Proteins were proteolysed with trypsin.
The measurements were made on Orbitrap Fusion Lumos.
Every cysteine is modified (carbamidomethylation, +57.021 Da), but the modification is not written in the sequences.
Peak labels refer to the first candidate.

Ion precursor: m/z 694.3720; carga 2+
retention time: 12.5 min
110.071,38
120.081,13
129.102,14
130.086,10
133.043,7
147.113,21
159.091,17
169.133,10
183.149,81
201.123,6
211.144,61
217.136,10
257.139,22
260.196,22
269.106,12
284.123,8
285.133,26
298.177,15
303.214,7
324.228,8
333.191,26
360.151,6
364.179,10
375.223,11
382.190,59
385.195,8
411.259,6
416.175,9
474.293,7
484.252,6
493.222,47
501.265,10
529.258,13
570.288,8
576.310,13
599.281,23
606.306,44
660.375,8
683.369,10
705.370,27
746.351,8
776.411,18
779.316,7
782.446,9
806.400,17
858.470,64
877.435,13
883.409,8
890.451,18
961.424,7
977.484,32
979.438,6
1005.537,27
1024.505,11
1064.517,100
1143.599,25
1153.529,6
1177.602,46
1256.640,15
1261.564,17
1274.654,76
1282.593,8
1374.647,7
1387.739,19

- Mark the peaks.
  147.113 -> y1 +K, 333.191 -> y2 +W, 493.222 -> y3 +C, 606.306 -> y4 +L, 705.370 -> y5 +V, 776.411 -> y6 +A, 890.451 -> y7 +N, 977.484 -> y8 +S, 1064.517 -> y9 +S, 1177.602 -> y10 +L, 1274.654 -> y11 +P, 211.144 -> b2 +LP, 324.228 -> b3 +L, 411.259 -> b4 +S, 683.369 -> b7 +SNA, 782.446 -> b8 +V, 129.102 -> y1-H2O, 130.086 -> y1-NH3, 1256.640 -> y11-H2O, 183.149 -> a2, 1387.739 -> parent, 201.123 -> internal-LS, 298.177 -> internal-PLS, 360.151 -> internal-SSNA, 570.288 -> internal-PLSSNA, 133.043 -> C(cam) immonium, 159.091 -> W immonium

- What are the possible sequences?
  LPLSSNAVLCWK
P(correct): 0.99

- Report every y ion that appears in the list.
  y1, y2, y3, y4, y5, y6, y7, y8, y9, y10 and y11.

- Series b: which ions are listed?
  b2, b3, b4, b7 and b8.